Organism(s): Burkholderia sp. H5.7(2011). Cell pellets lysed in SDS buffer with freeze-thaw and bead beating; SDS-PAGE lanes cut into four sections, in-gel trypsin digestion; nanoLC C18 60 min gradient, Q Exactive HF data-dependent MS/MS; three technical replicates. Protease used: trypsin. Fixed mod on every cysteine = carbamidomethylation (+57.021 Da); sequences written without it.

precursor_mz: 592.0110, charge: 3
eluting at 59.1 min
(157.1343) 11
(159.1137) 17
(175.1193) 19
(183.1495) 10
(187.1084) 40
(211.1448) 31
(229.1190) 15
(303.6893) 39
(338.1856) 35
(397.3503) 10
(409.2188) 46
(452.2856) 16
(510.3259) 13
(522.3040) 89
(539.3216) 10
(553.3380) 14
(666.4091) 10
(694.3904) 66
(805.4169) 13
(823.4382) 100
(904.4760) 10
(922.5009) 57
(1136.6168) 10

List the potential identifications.
* VSPLLQTLVETALAYR 0.99

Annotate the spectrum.
159.1137: a2+ | 175.1193: y1+ | 183.1495: internal-PL-CO | 187.1084: b2+ | 211.1448: internal-PL | 229.1190: internal-VE | 338.1856: y2+ | 409.2188: y3+ | 452.2856: internal-PLLQ | 510.3259: b5+ | 522.3040: y4+ | 553.3380: internal-PLLQT | 694.3904: y6+ | 805.4169: y7-H2O+ | 823.4382: y7+ | 904.4760: y8-H2O+ | 922.5009: y8+ | 1136.6168: y10+

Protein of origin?
N-formylglutamate deformylase (WM16_25895, A0A119UPL8, Burkholderia ubonensis), residues 250 to 265.

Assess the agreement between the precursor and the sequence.
theoretical_mz=592.0085; error=+4.2 ppm.

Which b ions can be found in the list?
b2 and b5.

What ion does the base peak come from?
What appears at m/z 823.4382 is y7+, namely the last 7 residues (ETALAYR), charge 1+.